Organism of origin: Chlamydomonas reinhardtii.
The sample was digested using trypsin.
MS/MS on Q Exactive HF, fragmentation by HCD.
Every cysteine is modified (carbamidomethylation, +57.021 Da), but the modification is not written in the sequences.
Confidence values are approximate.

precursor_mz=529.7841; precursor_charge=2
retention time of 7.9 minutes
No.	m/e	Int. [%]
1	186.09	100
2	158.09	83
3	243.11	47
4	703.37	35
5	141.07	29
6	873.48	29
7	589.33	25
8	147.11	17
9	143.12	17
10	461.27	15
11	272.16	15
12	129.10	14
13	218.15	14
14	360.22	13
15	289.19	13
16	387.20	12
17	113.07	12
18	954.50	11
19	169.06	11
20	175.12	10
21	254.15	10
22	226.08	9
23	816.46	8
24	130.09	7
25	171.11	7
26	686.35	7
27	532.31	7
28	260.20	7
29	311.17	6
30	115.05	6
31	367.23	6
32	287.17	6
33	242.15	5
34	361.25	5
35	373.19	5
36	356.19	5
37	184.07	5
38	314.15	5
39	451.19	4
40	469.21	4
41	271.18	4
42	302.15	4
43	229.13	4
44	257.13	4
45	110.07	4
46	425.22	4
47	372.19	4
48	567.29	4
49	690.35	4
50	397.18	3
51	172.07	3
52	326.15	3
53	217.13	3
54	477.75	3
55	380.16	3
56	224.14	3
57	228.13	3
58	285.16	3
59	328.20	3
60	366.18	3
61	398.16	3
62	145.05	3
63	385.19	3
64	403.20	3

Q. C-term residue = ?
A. K = lysine.

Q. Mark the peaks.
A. 147.11 is y1, 218.15 is y2, 289.19 is y3, 360.22 is y4, 461.27 is y5, 532.31 is y6, 589.33 is y7, 703.37 is y8, 816.46 is y9, 873.48 is y10, 186.09 is b2, 243.11 is b3, 356.19 is b4, 129.10 is y1-H2O, 130.09 is y1-NH3, 271.18 is y3-H2O, 272.16 is y3-NH3, 686.35 is y8-NH3, 169.06 is b2-NH3, 226.08 is b3-NH3, 158.09 is a2, 328.20 is a4, 143.12 is internal GL-CO, 171.11 is internal GL, 172.07 is internal NG, 228.13 is internal LN, 242.15 is internal AGL, 285.16 is internal GLN

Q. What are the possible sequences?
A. NAGLNGATAAAK
Certainty: 99%